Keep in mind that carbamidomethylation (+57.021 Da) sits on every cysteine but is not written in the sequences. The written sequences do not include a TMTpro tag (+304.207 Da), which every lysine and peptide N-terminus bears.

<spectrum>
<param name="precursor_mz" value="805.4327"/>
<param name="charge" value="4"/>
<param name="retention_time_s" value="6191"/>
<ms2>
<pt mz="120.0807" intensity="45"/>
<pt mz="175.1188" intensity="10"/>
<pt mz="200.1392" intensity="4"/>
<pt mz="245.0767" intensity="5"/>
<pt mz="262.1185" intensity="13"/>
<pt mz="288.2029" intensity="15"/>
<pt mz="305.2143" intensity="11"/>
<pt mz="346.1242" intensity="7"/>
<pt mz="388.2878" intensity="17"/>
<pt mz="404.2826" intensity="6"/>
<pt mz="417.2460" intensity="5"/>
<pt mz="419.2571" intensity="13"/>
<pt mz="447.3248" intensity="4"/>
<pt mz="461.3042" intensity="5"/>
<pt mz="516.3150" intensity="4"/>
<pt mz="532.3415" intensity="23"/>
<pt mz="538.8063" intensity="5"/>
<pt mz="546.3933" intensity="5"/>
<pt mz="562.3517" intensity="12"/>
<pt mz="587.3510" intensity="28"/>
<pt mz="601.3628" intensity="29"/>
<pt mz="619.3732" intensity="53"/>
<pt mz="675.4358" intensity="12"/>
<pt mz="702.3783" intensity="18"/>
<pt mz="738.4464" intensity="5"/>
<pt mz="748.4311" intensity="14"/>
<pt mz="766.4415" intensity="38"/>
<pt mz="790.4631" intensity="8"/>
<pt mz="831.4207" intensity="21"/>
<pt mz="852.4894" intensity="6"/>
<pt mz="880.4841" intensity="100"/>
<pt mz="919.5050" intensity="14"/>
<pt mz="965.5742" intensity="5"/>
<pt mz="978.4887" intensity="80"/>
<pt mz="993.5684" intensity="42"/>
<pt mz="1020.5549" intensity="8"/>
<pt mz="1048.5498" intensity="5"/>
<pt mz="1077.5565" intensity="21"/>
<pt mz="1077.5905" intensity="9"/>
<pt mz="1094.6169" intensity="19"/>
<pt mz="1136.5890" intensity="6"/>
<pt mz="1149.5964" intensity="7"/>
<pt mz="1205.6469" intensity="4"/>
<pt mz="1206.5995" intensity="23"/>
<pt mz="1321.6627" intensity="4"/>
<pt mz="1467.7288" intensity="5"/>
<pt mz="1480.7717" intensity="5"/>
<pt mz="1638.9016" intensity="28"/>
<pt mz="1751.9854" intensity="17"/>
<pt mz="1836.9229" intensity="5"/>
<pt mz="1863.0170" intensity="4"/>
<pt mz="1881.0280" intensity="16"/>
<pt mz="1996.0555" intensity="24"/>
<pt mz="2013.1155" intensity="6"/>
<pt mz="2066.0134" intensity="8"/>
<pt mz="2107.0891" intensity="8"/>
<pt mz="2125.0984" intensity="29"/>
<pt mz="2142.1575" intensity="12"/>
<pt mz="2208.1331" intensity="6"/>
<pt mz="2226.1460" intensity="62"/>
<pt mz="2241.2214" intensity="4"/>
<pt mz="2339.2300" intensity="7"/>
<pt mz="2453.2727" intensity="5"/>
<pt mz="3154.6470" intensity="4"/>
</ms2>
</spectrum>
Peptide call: NLSFNITEDELKEVFEDAVEIR (near certain)
Modified residues: only the fixed ones
Precursor mass error: +0.4 ppm
Bond coverage: 21 of 21
Precursor neutral mass: 3217.702 Da
Labelled peaks: {"immonium F": 120.0807, "y1": 175.1188, "internal ED": 245.0767, "internal FN": 262.1185, "y2": 288.2029, "whole tag": 305.2143, "internal TED": 346.1242, "y3": 417.2460, "b1": 419.2571, "y4": 516.3150, "b2": 532.3415, "internal LK": 546.3933, "internal KE": 562.3517, "y5": 587.3510, "b3-H2O": 601.3628, "b3": 619.3732, "internal ELK": 675.4358, "y6": 702.3783, "a4": 738.4464, "b4-H2O": 748.4311, "b4": 766.4415, "internal DELK": 790.4631, "y7": 831.4207, "a5": 852.4894, "b5": 880.4841, "a6": 965.5742, "y8": 978.4887, "b6": 993.5684, "y9": 1077.5565, "b7-NH3": 1077.5905, "b7": 1094.6169, "b8-H2O": 1205.6469, "y10": 1206.5995, "b9-NH3": 1321.6627, "b10": 1467.7288, "y11": 1638.9016, "y12": 1751.9854, "y13-H2O": 1863.0170, "y13": 1881.0280, "y14": 1996.0555, "b12": 2013.1155, "y15-H2O": 2107.0891, "y15": 2125.0984, "b13": 2142.1575, "y16-H2O": 2208.1331, "y16": 2226.1460, "b14": 2241.2214, "y17": 2339.2300, "y18": 2453.2727}

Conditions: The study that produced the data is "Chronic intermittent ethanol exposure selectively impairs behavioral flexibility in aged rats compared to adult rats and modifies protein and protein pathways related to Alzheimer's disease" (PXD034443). The sample was sourced from Rattus norvegicus. The sample: material: hippocampus; time: aged (70 weeks old at start); tmt mix: ethanol gavage and water gavage rats; fraction: 22. The digesting enzyme was trypsin. The mass spectrometer was Q Exactive HF.